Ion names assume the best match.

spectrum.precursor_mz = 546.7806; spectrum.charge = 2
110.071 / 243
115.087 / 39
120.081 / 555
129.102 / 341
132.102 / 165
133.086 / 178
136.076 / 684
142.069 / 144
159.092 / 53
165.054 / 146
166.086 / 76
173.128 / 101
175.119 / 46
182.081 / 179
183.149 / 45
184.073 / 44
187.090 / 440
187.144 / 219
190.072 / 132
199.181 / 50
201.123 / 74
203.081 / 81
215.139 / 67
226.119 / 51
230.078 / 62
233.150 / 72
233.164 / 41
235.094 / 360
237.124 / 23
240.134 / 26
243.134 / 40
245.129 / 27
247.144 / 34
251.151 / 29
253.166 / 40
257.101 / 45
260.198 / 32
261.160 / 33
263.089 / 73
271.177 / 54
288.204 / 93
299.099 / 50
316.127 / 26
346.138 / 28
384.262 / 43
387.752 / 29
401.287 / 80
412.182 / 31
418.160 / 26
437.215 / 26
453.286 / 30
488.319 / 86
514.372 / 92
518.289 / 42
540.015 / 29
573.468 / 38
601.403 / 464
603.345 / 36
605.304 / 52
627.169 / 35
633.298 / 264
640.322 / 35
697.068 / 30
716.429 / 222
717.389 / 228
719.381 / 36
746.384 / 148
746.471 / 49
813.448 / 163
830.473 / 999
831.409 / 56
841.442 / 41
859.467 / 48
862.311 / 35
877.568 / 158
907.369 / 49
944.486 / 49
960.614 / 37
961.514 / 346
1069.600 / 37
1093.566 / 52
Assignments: 132.102 = y1; 288.204 = y2; 401.287 = y3; 514.372 = y4; 601.403 = y5; 716.429 = y6; 830.473 = y7; 961.514 = y8; 263.089 = b2; 271.177 = y2-17; 384.262 = y3-17; 813.448 = y7-17; 944.486 = y8-17; 235.094 = a2
Sequence: MMNDSILRL [almost certain]
Modified residues: none
Formula: C45H81N13O14S2
Calculated mass: 1091.5467 Da
Precursor error: -0.1 ppm
Share of listed intensity explained: 33%
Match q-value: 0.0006
Source protein: Antiviral innate immune response receptor RIG-I (RIGI, O95786)
Organism: Homo sapiens

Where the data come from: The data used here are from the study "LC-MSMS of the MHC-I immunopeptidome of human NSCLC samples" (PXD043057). Species sampled: Homo sapiens. Sample conditions: material: lung tumor tissue; clinical group: non-small cell lung carcinoma; extract: MHC class I immunoprecipitation (W6/32), eluted peptides. Note that the peptides were measured with no protease digestion. Instrument = orbitrap.